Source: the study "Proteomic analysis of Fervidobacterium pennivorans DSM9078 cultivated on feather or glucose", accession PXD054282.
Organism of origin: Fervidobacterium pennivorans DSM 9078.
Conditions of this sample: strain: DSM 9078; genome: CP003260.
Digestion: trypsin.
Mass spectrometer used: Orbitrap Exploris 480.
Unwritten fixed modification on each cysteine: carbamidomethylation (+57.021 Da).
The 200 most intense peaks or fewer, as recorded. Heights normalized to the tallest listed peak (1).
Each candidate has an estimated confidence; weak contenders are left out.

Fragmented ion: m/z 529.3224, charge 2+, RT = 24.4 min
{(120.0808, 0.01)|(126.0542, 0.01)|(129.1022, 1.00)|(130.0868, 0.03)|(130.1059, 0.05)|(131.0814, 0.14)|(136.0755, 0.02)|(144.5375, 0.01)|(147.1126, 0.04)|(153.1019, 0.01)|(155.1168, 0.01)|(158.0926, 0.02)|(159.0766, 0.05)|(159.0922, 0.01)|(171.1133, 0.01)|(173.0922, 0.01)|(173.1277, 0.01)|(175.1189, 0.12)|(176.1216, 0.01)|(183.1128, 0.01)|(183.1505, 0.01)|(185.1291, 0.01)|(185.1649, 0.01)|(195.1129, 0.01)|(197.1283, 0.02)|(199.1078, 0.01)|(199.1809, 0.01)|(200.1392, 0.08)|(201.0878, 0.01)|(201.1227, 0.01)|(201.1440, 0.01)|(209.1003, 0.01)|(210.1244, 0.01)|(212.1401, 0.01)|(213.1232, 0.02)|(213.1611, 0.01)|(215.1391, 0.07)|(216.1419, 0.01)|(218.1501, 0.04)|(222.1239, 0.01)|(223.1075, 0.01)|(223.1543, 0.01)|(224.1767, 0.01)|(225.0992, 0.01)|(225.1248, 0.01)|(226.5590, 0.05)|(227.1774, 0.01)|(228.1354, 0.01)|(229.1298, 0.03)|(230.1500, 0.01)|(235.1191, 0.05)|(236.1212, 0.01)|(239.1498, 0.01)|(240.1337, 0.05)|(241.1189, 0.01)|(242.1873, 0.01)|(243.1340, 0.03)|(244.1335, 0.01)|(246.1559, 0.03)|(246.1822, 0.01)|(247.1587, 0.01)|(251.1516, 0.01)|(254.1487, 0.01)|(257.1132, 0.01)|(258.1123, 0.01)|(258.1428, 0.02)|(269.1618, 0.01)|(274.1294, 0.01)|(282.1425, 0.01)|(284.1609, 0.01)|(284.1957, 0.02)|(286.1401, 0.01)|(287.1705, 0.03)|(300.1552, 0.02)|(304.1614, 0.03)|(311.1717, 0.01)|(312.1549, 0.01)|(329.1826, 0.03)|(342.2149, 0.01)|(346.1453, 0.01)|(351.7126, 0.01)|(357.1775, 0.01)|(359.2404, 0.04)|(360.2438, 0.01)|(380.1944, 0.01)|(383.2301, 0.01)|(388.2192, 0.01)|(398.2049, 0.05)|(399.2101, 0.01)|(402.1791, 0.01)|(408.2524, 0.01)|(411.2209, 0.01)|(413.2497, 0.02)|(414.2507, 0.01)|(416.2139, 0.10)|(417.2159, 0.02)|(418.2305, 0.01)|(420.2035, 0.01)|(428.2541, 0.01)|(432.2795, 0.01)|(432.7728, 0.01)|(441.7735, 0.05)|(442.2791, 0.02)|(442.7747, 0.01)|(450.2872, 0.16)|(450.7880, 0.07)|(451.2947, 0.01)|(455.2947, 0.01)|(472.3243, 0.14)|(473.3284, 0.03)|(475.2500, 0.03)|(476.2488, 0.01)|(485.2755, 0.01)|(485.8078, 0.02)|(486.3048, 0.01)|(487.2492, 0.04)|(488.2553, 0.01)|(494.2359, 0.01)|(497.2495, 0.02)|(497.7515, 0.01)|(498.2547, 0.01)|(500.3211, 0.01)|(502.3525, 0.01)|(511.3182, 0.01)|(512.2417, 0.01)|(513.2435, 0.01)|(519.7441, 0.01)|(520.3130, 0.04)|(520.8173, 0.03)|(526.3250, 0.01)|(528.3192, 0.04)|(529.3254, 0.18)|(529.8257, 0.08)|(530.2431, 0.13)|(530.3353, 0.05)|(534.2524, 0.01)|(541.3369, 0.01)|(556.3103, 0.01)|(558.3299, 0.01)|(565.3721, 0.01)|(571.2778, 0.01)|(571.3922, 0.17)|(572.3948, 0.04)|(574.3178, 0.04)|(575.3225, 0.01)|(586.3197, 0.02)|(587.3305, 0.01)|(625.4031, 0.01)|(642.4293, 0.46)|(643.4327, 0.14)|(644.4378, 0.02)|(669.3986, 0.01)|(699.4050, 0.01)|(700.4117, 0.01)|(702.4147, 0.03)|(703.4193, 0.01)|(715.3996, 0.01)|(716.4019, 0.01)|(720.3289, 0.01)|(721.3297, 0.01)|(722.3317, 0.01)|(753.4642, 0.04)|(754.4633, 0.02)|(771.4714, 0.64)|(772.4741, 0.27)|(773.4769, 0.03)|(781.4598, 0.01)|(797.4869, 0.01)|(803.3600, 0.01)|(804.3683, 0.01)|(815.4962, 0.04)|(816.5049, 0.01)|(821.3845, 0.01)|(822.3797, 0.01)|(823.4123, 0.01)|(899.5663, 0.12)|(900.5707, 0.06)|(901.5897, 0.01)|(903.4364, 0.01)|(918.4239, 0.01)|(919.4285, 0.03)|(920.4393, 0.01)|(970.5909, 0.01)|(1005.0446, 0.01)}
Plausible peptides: {"SAKEAVLIAR": "99%"}
Molecular formula: C46H84N14O14
Monoisotopic mass: 1056.6291 Da
Bonds covered: 9 of 9
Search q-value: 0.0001
Observed mass: 1056.630 Da
Matched peaks: a2 (131.0814), y1-NH3 (158.0926), b2 (159.0766), internal-AV (171.1133), internal-EA-CO (173.0922), y1 (175.1189), y1 iso1 (176.1216), internal-IA (185.1291), internal-VL-CO (185.1649), internal-LI-CO (199.1809), internal-AK (200.1392), internal-EA (201.0878), internal-AK iso1 (201.1440), internal-VL (213.1611), internal-LI (227.1774), y2-NH3 (229.1298), internal-KE-CO (230.1500), internal-KE-H2O (240.1337), y2 (246.1559), y2 iso1 (247.1587), internal-KE (258.1428), b3-H2O (269.1618), internal-EAV-H2O (282.1425), internal-AVL (284.1957), b3 (287.1705), internal-EAV (300.1552), internal-AKE-H2O (311.1717), internal-AKE (329.1826), y3-NH3 (342.2149), y3 (359.2404), y3 iso1 (360.2438), a4 (388.2192), b4-H2O (398.2049), b4-H2O iso1 (399.2101), b4 (416.2139), b4 iso1 (417.2159), y8-NH3^2+ (441.7735), y8-NH3^2+ iso1 (442.2791), y8^2+ (450.2872), y8^2+ iso1 (450.7880), y4-NH3 (455.2947), y4 (472.3243), y4 iso1 (473.3284), y9^2+ (485.8078), y9^2+ iso1 (486.3048), b5 (487.2492), b5 iso1 (488.2553), prec-H2O^2+ (520.3130), prec-H2O^2+ iso1 (520.8173), prec^2+ (529.3254), prec^2+ iso1 (529.8257), y5 (571.3922), y5 iso1 (572.3948), b6 (586.3197), y6-NH3 (625.4031), y6 (642.4293), y6 iso1 (643.4327), y6 iso2 (644.4378), b7 (699.4050), b7 iso1 (700.4117), y7-H2O (753.4642), y7-H2O iso1 (754.4633), y7 (771.4714), y7 iso1 (772.4741), y7 iso2 (773.4769), y8 (899.5663), y8 iso1 (900.5707)